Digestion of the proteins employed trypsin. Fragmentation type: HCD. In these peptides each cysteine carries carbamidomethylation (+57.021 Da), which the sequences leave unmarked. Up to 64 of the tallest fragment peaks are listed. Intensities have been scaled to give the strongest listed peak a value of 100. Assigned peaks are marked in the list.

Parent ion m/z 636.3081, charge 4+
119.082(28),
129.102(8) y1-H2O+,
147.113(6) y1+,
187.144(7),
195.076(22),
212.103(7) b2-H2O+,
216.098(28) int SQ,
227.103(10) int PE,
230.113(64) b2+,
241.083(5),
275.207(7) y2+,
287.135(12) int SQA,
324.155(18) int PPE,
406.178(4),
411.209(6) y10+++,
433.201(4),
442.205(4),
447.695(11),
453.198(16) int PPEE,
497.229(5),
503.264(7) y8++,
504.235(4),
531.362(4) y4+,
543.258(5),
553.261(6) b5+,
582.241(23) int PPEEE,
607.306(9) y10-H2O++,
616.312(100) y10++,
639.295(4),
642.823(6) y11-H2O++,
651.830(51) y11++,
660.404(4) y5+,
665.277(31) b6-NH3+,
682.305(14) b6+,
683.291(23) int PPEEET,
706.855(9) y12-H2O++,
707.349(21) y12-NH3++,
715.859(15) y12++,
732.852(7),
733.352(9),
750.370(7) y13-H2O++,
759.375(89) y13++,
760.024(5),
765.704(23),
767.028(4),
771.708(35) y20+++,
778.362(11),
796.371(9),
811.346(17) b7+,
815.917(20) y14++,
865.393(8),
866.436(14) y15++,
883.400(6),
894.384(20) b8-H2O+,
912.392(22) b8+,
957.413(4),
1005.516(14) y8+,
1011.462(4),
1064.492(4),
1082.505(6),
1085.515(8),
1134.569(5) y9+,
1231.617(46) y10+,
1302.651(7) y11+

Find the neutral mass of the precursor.
2541.203 Da, where the mass equals 4 times (m/z − 1.00728).

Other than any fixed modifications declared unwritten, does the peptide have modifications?
Nope.

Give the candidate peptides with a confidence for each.
TQPPEEETLSQAPESEEEQKKK
Confidence: 99%

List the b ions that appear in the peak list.
b2, b5, b6, b7 and b8.